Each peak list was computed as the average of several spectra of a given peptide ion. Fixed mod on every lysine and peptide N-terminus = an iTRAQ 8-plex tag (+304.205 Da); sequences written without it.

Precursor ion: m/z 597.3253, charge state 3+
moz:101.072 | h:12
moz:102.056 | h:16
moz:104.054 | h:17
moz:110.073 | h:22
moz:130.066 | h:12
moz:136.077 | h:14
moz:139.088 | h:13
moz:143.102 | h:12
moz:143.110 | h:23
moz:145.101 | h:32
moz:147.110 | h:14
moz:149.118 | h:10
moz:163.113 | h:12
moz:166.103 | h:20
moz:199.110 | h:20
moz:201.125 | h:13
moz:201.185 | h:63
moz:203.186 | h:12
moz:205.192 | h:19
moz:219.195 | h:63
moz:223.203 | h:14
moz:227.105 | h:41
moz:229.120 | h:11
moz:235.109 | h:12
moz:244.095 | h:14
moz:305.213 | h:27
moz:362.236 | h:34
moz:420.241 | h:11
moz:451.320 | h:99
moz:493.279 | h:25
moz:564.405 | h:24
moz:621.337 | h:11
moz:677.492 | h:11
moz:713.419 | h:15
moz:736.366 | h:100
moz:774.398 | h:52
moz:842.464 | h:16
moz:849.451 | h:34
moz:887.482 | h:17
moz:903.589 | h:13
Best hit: GMQDLVEDFK
How sure: 99%
Competing matches: none in contention
PTMs: only the fixed ones | Chemical formula: C65[13C]14H128N18[15N]2O24S
Interpreted peaks:
moz:101.072 | h:12 | annotation:Q immonium
moz:102.056 | h:16 | annotation:E immonium
moz:104.054 | h:17 | annotation:M immonium
moz:110.073 | h:22 | annotation:none
moz:130.066 | h:12 | annotation:none
moz:136.077 | h:14 | annotation:none
moz:139.088 | h:13 | annotation:none
moz:143.102 | h:12 | annotation:none
moz:143.110 | h:23 | annotation:none
moz:145.101 | h:32 | annotation:none
moz:147.110 | h:14 | annotation:none
moz:149.118 | h:10 | annotation:none
moz:163.113 | h:12 | annotation:none
moz:166.103 | h:20 | annotation:none
moz:199.110 | h:20 | annotation:none
moz:201.125 | h:13 | annotation:none
moz:201.185 | h:63 | annotation:none
moz:203.186 | h:12 | annotation:none
moz:205.192 | h:19 | annotation:none
moz:219.195 | h:63 | annotation:none
moz:223.203 | h:14 | annotation:none
moz:227.105 | h:41 | annotation:none
moz:229.120 | h:11 | annotation:none
moz:235.109 | h:12 | annotation:none
moz:244.095 | h:14 | annotation:none
moz:305.213 | h:27 | annotation:cleaved tag
moz:362.236 | h:34 | annotation:b1
moz:420.241 | h:11 | annotation:none
moz:451.320 | h:99 | annotation:y1
moz:493.279 | h:25 | annotation:b2
moz:564.405 | h:24 | annotation:none
moz:621.337 | h:11 | annotation:b3
moz:677.492 | h:11 | annotation:none
moz:713.419 | h:15 | annotation:y3
moz:736.366 | h:100 | annotation:b4
moz:774.398 | h:52 | annotation:none
moz:842.464 | h:16 | annotation:y4
moz:849.451 | h:34 | annotation:b5
moz:887.482 | h:17 | annotation:none
moz:903.589 | h:13 | annotation:none

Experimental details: Organism of origin: Escherichia coli. For these spectra the fragmentation method was HCD.